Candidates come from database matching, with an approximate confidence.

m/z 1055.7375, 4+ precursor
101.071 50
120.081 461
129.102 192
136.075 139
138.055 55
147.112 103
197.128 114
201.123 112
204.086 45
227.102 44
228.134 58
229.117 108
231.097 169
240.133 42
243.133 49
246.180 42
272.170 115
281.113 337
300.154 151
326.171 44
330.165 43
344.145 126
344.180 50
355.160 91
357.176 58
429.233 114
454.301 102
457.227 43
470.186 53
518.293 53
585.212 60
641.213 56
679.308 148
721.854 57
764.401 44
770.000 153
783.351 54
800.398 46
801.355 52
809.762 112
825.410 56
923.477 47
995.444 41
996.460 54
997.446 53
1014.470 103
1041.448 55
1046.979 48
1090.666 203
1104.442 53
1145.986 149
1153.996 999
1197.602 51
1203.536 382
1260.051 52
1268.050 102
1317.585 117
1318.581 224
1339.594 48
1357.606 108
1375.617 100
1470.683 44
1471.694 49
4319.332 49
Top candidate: EEKDGELNVLDDILTEVPEQDDELYNPESEQDKNEK at M+1 [probable, 90%]
Modifications: none
Calculated mass: 4217.9136 Da
Source protein: YTH domain-containing protein 1 (YTHDC1, Q96MU7)
Protein's organism: Homo sapiens
Observed mass: 4218.921 Da (M+1 peak)
Labelled peaks: {"y19(2+)": 1154.00, "y10": 1203.54, "y22(2+)": 1318.58, "y1-18": 129.10, "a2": 231.10, "internal GEL": 300.15, "b12(2+)": 679.31, "imm(Y)": 136.08, "internal LDD": 344.15, "y11": 1317.59, "internal VP": 197.13, "internal LD-28": 201.12, "b12": 1357.61, "internal LD": 229.12, "b9": 1014.47, "y1": 147.11, "y21(2+)": 1268.05, "internal PEQ": 355.16, "internal PEQDD": 585.21, "internal ELN": 357.18, "internal LN": 228.13, "b7-18": 783.35, "b9-18": 996.46, "b9-17": 997.45, "internal PEQD": 470.19, "y4": 518.29, "b7": 801.36, "internal LTE": 344.18, "imm(Q)": 101.07, "internal EL": 243.13, "b13 M+1": 1471.69, "b12-18": 1339.59, "internal EVP": 326.17, "b13": 1470.68, "internal PE": 227.10, "internal LDDI": 457.23, "internal TEV": 330.17}

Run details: The analysed material came from Homo sapiens. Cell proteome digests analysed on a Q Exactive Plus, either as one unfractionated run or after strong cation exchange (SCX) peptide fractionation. Recorded for this sample: method: strong cation exchange fractionation; extract: strong cation exchange peptide fraction; fraction: SCX fraction 3. Proteolysis: trypsin. Fragmentation mode: HCD.